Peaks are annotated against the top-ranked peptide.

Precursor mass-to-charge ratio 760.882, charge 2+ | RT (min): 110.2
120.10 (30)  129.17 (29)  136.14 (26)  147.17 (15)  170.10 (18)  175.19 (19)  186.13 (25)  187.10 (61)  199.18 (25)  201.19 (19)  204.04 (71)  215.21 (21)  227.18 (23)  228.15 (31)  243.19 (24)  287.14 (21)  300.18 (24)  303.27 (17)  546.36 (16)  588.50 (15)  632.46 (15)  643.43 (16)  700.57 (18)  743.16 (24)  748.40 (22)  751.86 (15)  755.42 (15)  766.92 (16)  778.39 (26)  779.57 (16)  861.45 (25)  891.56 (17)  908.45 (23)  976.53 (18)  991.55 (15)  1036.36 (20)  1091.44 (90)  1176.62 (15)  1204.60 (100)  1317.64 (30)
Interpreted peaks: y2-H2O at 186.13, y2-NH3 at 187.10, y2 at 204.04, y3-NH3 at 300.18, b10^2+ at 546.36, b7 at 748.40, prec-H2O^2+ at 751.86, y7-H2O at 755.42, b8 at 861.45, b9 at 976.53, b10 at 1091.44, a11 at 1176.62, b11 at 1204.60, b12 at 1317.64
Peptide call: [Gln->pyro-Glu]-QVSAELHLDDILNA, probable
Molecular formula: C66H105N17O24; Explained intensity: 50%; Order not shown by the fragments: Q1-H7, N13-A14

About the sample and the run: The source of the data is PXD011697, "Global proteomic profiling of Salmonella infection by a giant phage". The peptides come from proteins digested with trypsin. Instrument = Orbitrap Fusion Lumos. Low-resolution MS/MS; allow 0.5 m/z on fragment masses.